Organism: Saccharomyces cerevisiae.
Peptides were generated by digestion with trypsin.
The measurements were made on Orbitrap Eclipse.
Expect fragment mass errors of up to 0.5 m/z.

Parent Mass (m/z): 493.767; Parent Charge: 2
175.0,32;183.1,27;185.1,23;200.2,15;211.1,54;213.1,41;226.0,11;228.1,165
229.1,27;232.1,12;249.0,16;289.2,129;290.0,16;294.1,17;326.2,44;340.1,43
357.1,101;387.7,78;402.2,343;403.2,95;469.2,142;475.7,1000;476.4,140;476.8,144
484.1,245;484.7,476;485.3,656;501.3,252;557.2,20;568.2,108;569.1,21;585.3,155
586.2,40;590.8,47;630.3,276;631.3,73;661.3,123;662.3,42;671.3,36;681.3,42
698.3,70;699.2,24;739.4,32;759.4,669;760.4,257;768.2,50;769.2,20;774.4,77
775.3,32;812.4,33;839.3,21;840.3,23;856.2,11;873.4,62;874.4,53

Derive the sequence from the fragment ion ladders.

Neutral mass 985.519 Da (precursor m/z 493.767, 2+).

y ladder, read from the C-terminal end, beginning with water plus a proton (19.018):
y1 175.0: +156.0 = R
y2 289.2: +114.2 = N
y3 402.2: +113.0 = L/I
y4 501.3: +99.1 = V
y5 630.3: +129.0 = E
y6 759.4: +129.1 = E
y7 873.4: +114.0 = N
What is left from the last y ion to MH+: 113.1 = L/I

b ladder (N-terminus first), start = proton (1.007):
b2 228.1: +227.1 = perhaps A + R, or K/Q + V, or L/I + N (order unknown)
b3 357.1: +129.0 = E
b5 585.3: +228.2 = perhaps D + L/I, or E + V, or M + P, or N + N (order unknown)
b6 698.3: +113.0 = L/I
b7 812.4: +114.1 = N
How far from the last b ion to MH+ minus water? 156.1 = R

Match = LNEEVINR, mass (calc.) = 985.519 Da. Note that the steps do not separate L from I.

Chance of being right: 99%
Fragment matches: 759.4 (y6) | 484.7 (p-H2O++) | 402.2 (y3) | 630.3 (y5) | 760.4 (y6 iso1) | 501.3 (y4) | 228.1 (b2) | 585.3 (b5) | 469.2 (b4-NH3) | 289.2 (y2) | 568.2 (b5-NH3) | 357.1 (b3) | 403.2 (y3 iso1) | 631.3 (y5 iso1) | 698.3 (b6) | 873.4 (y7) | 211.1 (b2-NH3) | 340.1 (b3-NH3) | 681.3 (b6-NH3) | 586.2 (b5 iso1) | 812.4 (b7) | 175.0 (y1) | 699.2 (b6 iso1) | 569.1 (b5-NH3 iso1) | 200.2 (a2)